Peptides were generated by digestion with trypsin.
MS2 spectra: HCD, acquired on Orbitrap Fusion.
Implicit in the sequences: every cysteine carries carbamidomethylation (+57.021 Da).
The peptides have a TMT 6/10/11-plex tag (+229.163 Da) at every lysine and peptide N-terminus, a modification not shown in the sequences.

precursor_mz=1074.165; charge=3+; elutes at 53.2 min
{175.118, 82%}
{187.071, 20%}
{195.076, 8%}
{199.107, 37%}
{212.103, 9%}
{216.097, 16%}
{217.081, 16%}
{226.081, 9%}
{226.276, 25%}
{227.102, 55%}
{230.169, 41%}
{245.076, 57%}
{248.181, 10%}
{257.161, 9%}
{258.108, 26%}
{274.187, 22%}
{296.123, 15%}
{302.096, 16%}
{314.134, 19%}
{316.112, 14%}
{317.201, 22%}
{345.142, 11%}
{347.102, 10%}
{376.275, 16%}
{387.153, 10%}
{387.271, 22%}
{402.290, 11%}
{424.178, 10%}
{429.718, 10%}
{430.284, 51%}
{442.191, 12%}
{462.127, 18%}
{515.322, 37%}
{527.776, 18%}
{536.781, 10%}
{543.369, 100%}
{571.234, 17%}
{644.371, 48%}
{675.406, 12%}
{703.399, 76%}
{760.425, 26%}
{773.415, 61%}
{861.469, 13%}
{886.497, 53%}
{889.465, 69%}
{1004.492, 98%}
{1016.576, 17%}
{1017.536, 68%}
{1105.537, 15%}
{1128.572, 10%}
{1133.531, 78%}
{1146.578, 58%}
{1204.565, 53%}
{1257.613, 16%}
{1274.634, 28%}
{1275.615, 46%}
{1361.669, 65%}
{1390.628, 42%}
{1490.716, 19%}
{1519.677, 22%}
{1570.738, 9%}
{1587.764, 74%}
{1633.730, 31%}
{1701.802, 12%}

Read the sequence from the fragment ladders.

In neutral form, the 3+ precursor at m/z 1074.165 has a mass of 3219.473 Da.

The y series goes from the C-terminus, and its starting value is water plus a proton (19.018):
y1 175.118: +156.100 = R
y2 274.187: +99.069 = V
y3 387.271: +113.084 = L/I
y4 515.322: +128.051 = Q
y5 644.371: +129.049 = E
y6 773.415: +129.044 = E
y7 886.497: +113.082 = L/I
y8 1017.536: +131.039 = M
y9 1146.578: +129.042 = E
y10 1274.634: +128.056 = Q
y11 1361.669: +87.035 = S
y12 1490.716: +129.047 = E
y13 1587.764: +97.048 = P
y14 1701.802: +114.038 = N
Beyond the last y ion, up to the whole peptide (MH+): 1518.68 = residues not identified by this step

Reading from the N-terminal end, the b series starts at a proton (1.007):
b1 317.201: +316.194 = S with the terminal +229.16
b2 430.284: +113.083 = L/I
b3 543.369: +113.085 = L/I
b4 703.399: +160.030 = C(+57.02)
b5 760.425: +57.026 = G
b6 889.465: +129.040 = E
b7 1004.492: +115.027 = D
b8 1133.531: +129.039 = E
b9 1204.565: +71.034 = A
b10 1275.615: +71.050 = A
b11 1390.628: +115.013 = D
b12 1519.677: +129.049 = E
b13 1633.730: +114.053 = N

The matched peptide is SLLCGEDEAADENPESQEMLEEQLVR, calculated mass 3219.475 Da. These steps cannot tell L from I.

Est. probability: 0.99
Labelled peaks:
543.369 b3
1004.492 b7
175.118 y1
1133.531 b8
703.399 b4
1587.764 y13
889.465 b6
1017.536 y8
1361.669 y11
773.415 y6
1146.578 y9
245.076 internal-ED
227.102 internal-PE
886.497 y7
1204.565 b9
430.284 b2
644.371 y5
1275.615 b10
1390.628 b11
230.169 whole tag
199.107 internal-PE-CO
515.322 y4
1633.730 b13
1274.634 y10
760.425 b5
258.108 internal-QE
387.271 y3
317.201 b1
1519.677 b12
274.187 y2
187.071 internal-GE
314.134 internal-PES
1490.716 y12
462.127 internal-CGED
571.234 internal-PESQE
302.096 internal-GED
217.081 internal-ES
216.097 internal-SQ
1105.537 a8
296.123 internal-PES-H2O
316.112 internal-DEA
861.469 a6
1701.802 y14
675.406 a4
442.191 internal-PESQ
345.142 internal-ESQ
402.290 a2
387.153 internal-EEQ
1128.572 y9-H2O
347.102 internal-CGE
1570.738 y13-NH3
212.103 internal-NP
257.161 y2-NH3